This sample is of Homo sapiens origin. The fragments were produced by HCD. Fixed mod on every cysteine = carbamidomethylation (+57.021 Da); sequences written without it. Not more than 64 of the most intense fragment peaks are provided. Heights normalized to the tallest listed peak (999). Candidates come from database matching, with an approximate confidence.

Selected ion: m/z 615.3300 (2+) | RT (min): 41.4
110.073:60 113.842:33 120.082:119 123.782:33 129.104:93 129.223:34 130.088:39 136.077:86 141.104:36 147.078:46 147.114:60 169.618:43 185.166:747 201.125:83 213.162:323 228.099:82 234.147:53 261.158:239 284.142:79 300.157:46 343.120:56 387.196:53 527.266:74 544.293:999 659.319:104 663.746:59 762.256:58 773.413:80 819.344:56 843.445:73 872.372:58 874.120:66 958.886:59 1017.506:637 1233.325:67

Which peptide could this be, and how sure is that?
VLSSALN(deam)PWNK, probability 90%

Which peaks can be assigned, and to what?
y1: 147.114
y2: 261.158
y4: 544.293
y5: 659.319
y7: 843.445
y9: 1017.506
b2: 213.162
y1-H2O: 129.104
y1-NH3: 130.088
y4-NH3: 527.266
a2: 185.166
int. LS: 201.125
int. PW: 284.142
int. ALN(deam): 300.157